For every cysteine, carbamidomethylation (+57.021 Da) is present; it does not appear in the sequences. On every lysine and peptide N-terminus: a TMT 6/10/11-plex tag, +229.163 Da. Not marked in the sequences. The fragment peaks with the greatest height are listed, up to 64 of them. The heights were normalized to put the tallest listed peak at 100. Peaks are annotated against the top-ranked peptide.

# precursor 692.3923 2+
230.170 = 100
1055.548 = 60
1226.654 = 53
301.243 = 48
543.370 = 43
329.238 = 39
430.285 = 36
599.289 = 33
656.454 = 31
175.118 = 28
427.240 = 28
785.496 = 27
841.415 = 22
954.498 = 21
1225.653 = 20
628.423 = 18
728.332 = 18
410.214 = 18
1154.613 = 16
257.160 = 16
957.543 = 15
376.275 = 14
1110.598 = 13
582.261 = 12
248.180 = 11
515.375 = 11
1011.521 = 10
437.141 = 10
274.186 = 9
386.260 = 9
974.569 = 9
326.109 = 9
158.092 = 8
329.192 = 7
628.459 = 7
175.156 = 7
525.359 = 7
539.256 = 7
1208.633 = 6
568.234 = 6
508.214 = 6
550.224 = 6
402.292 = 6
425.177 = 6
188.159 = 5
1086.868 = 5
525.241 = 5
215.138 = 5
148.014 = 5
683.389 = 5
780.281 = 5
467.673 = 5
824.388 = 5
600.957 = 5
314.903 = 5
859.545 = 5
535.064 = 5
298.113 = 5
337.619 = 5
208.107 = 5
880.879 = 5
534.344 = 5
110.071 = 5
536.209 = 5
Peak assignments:
mz,ion
110.07,imm(H)
158.09,y1-NH3
175.12,y1
215.14,internal TL
230.17,whole tag
257.16,y2-NH3
274.19,y2
301.24,a1
326.11,internal GDH(ox)
329.24,b1
402.29,a2
410.21,y3-NH3
425.18,internal GDH(ox)V
427.24,y3
430.29,b2
515.38,a3
525.24,y4-NH3
525.36,b3-H2O
543.37,b3
582.26,y5-NH3
599.29,y5
628.46,a4
656.45,b4
683.39,parent-H2O 2+
728.33,y6
785.50,b5
824.39,y7-NH3
841.42,y7
954.50,y8
957.54,b7
1055.55,y9
1110.60,b8
Best candidate: VTLLEGDH(ox)VR, 90%
Mods: oxidation on H8
Calculated monoisotopic mass: 1382.7721 Da
Protein match: Cold shock domain-containing protein E1 (Csde1, Q91W50)
Position in protein: 308-317
Protein's organism: Mus musculus
Observed mass: 1382.770 Da
Residues the ladder does not order: G6-D7

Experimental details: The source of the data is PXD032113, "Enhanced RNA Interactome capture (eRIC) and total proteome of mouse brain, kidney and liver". The sample was sourced from Mus musculus. Recorded for this sample: strain: C57BL/6J; genotype: wild type. The peptides result from digestion with trypsin. The instrument used was Orbitrap Fusion Lumos.